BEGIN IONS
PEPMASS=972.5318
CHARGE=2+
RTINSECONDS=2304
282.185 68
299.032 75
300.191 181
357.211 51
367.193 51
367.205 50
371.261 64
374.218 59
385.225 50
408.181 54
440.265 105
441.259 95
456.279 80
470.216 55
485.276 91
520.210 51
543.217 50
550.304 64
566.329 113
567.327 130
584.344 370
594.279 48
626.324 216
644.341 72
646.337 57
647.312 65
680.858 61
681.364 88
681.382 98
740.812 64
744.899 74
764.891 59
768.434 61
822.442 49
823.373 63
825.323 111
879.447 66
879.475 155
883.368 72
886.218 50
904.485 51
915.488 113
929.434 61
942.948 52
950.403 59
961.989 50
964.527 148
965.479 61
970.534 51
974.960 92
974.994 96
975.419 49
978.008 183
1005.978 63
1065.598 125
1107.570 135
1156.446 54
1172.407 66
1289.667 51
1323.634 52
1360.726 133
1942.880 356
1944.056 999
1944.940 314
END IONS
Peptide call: VSLVGQPGVDLGPVGEPAPR (confidence 0.90)
Molecular formula: C86H142N24O27
Cleavages seen: 9 of 19
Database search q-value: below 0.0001
Protein match: Calcium-binding protein (CCNA_02156, A0A0H3C9P8)
Residues: 450-469
Protein's organism: Caulobacter vibrioides
Stretches of unproven order: V1-L3, V4-G5, G8-V9, D10-L11, P13-V14, G15-E16, P17-R20
Peak identities: 440.265 = y4, 626.324 = y6 +GE, 822.442 = y8 +PV, 879.475 = y9 +G, 1107.570 = y11 +DL, 1360.726 = y14 +PGV, 680.858 = y14++, 744.899 = y15++ +Q, 300.191 = b3 +VSL, 456.279 = b5 +VG, 584.344 = b6 +Q, 681.382 = b7 +P, 1065.598 = b11, 764.891 = y16-NH3++, 282.185 = b3-H2O, 566.329 = b6-H2O, 1944.056 = p, 357.211 = SLVG internal, 681.364 = y14++ iso1

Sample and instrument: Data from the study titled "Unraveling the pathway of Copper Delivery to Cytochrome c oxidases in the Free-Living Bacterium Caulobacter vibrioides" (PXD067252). The sample analysed here came from Caulobacter vibrioides NA1000. Conditions of this sample: strain: NA1000; material: whole cells. The proteins were cleaved with trypsin. Mass spectrometer: timsTOF Pro.